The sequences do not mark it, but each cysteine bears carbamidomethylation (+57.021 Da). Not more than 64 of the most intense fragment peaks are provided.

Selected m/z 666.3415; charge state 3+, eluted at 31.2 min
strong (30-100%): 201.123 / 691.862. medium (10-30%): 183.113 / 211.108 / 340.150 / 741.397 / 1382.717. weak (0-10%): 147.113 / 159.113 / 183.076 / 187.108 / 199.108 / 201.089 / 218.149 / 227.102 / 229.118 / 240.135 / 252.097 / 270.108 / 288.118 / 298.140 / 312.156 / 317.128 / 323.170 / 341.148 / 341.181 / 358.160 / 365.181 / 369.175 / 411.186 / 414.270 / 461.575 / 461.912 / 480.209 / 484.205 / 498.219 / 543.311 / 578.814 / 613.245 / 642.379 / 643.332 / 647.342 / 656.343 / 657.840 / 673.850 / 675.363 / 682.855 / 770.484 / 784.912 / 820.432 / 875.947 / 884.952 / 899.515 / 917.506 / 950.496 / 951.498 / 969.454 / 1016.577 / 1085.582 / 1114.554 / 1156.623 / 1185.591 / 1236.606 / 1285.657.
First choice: EVEASVPEAGEEKVEGPLK (confidence 0.99)
Mods: none
Chemical formula: C86H141N21O33
Calculated mass: 1996.0001 Da
Share of listed intensity explained: 78%
Bonds covered: 15 of 18
Protein: Proline dehydrogenase (PSYICH_LOCUS14308, A0A9P0D8L2)
Location: 172-190
Protein's organism: Psylliodes chrysocephalus
Neutral mass: 1996.003 Da
What each peak is:
* 691.86 = y13^2
* 201.12 = a2
* 340.15 = b3-18
* 1382.72 = y13
* 211.11 = b2-18
* 741.40 = y14^2
* 229.12 = b2
* 270.11 = int(EAS-18)
* 227.10 = int(PE)
* 1156.62 = y11
* 578.81 = y11^2
* 1085.58 = y10
* 820.43 = y16^2
* 784.91 = y15^2
* 414.27 = y4
* 411.19 = b4-18
* 298.14 = int(PEA)
* 884.95 = y17^2
* 498.22 = b5-18
* 288.12 = int(EAS)
* 147.11 = y1
* 682.86 = y13-18^2
* 199.11 = int(PE-28)
* 358.16 = b3
* 969.45 = b10
* 543.31 = y5
* 159.11 = int(SV-28)
* 643.33 = y12^2
* 1285.66 = y12
* 899.52 = y8
* 642.38 = y6
* 770.48 = y7
* 875.95 = y17-18^2
* 187.11 = int(SV)
* 613.25 = int(PEAGEE)
* 484.21 = int(PEAGE)

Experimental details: The sample was sourced from Psylliodes chrysocephalus. Sample conditions: material: whole body, adult females (pool of 4). Peptides were produced with trypsin as the protease. Note that the data were acquired on Q Exactive with HCD fragmentation.